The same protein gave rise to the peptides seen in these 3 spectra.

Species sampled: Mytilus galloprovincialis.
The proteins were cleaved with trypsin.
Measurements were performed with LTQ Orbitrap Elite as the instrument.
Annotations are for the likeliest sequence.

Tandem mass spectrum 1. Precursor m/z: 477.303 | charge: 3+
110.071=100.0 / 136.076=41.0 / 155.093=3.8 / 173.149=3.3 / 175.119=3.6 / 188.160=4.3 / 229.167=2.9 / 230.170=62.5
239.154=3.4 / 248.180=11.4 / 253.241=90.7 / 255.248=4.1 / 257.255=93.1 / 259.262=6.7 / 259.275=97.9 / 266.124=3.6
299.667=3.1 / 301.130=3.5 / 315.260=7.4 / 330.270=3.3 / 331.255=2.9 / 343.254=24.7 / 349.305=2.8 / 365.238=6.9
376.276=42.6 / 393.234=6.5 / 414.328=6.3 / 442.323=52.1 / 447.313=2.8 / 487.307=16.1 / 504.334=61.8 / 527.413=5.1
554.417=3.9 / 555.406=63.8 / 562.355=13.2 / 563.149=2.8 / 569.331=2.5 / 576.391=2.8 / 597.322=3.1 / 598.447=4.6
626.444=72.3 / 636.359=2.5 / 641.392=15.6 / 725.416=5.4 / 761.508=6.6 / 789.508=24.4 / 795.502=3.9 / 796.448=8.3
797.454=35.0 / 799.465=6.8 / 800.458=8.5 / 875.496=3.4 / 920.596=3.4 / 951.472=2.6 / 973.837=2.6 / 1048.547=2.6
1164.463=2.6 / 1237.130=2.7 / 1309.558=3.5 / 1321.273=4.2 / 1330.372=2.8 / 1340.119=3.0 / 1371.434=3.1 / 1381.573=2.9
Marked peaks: [(110.071, "imm(H)"), (136.076, "imm(Y)"), (230.170, "intact tag"), (266.124, "int HQ"), (301.130, "int YH"), (315.260, "a1"), (343.254, "b1"), (376.276, "y1"), (414.328, "a2"), (442.323, "b2"), (487.307, "y2-NH3"), (504.334, "y2"), (527.413, "a3"), (555.406, "b3"), (598.447, "a4"), (626.444, "b4"), (641.392, "y3"), (761.508, "a5"), (789.508, "b5"), (875.496, "y5")]
Peptide: (tmt)-LVIAYHQK(tmt)
Posterior probability: 99%

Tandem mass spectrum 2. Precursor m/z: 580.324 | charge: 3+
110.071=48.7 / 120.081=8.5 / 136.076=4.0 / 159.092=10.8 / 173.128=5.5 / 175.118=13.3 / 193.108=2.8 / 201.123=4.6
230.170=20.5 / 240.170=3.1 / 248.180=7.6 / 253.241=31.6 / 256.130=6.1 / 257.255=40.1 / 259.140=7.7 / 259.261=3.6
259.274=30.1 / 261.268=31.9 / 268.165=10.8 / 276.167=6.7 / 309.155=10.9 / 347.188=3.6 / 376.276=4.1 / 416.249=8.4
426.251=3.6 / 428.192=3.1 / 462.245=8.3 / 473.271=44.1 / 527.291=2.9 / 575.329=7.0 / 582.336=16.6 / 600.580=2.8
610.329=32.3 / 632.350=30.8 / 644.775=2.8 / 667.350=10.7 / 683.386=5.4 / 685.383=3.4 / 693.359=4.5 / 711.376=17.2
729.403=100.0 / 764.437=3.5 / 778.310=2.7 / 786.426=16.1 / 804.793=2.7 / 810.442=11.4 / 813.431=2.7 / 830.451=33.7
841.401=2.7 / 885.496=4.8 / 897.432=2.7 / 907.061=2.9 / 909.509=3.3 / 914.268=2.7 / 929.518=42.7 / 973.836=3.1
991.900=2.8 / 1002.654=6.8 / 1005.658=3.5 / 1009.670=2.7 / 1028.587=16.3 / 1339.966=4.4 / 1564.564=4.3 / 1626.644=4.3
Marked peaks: [(110.071, "imm(H)"), (159.092, "imm(W)"), (173.128, "int TV-CO"), (175.118, "y1"), (201.123, "int TV"), (230.170, "intact tag"), (256.130, "int TPG"), (259.140, "y2-NH3"), (268.165, "int PGI"), (276.167, "y2"), (347.188, "b4-H2O++"), (416.249, "b1"), (462.245, "y3"), (473.271, "b2"), (575.329, "y4"), (582.336, "a3"), (610.329, "b3"), (632.350, "y5"), (683.386, "a4"), (693.359, "b4-H2O"), (711.376, "b4"), (729.403, "y6"), (810.442, "b5"), (813.431, "y7-NH3"), (830.451, "y7"), (909.509, "b6"), (929.518, "y8"), (1028.587, "y9")]
Peptide: (tmt)-WGHTVVTPGIWTR
Posterior probability: 99%

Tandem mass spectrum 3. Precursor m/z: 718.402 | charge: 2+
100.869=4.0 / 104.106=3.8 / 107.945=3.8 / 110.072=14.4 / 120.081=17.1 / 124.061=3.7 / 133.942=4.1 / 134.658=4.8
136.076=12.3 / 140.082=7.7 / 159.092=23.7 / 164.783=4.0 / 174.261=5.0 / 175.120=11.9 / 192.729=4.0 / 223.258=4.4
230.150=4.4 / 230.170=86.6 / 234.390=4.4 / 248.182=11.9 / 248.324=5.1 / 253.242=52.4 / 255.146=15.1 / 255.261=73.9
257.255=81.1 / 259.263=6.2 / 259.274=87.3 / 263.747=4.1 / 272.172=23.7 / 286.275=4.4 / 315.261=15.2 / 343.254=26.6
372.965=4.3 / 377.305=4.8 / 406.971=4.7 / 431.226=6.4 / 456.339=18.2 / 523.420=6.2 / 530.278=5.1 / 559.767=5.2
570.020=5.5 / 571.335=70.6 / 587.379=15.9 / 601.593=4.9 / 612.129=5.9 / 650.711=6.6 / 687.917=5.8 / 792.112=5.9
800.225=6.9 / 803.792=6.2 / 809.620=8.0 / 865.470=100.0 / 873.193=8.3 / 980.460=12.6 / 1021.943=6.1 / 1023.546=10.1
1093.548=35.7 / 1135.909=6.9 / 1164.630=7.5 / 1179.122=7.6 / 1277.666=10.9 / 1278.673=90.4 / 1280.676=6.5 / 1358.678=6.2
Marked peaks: [(136.076, "imm(Y)"), (159.092, "imm(W)"), (175.120, "y1"), (230.170, "intact tag"), (255.146, "y2-NH3"), (272.172, "y2"), (315.261, "a1"), (343.254, "b1"), (456.339, "b2"), (571.335, "y4"), (587.379, "b3"), (865.470, "b5"), (980.460, "y7"), (1093.548, "y8"), (1164.630, "b7")]
Peptide: (tmt)-IIMYDWLPR
Posterior probability: 99%

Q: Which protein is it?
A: NAD(P)H oxidase (H2O2-forming) (MGAL_10B090349, A0A8B6GX76).